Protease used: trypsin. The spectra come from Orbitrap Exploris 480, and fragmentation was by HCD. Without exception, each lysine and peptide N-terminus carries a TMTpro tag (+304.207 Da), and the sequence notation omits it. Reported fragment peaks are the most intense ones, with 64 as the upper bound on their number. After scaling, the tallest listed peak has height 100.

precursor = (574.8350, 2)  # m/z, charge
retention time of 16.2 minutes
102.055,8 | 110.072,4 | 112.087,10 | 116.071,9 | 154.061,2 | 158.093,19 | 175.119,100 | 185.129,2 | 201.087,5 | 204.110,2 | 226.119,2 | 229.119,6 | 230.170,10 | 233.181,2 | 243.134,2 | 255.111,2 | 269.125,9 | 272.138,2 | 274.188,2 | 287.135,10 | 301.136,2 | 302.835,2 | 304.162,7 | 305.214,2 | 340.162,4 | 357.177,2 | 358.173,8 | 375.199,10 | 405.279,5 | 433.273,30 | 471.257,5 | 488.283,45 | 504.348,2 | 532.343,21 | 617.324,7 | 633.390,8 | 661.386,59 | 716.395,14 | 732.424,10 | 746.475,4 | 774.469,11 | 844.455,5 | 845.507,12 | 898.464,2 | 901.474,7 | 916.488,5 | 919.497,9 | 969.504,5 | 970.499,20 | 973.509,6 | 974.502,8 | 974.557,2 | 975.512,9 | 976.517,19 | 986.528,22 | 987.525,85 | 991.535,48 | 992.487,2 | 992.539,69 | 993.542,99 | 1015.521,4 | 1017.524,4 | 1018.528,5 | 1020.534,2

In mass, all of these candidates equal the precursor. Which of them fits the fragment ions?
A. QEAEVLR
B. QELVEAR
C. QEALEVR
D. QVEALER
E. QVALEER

The answer is QVEALER, option D.

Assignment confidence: almost certain
What each peak is: 175.119 -> y1 | 661.386 -> b3 | 488.283 -> y4 | 433.273 -> b1 | 532.343 -> b2 | 158.093 -> y1-NH3 | 716.395 -> y6 | 845.507 -> b5 | 732.424 -> b4 | 112.087 -> Imm-R-NH3 | 287.135 -> y2-NH3 | 633.390 -> a3 | 102.055 -> Imm-E | 304.162 -> y2 | 617.324 -> y5 | 471.257 -> y4-NH3 | 405.279 -> a1 | 305.214 -> cleaved tag | 974.557 -> b6 | 504.348 -> a2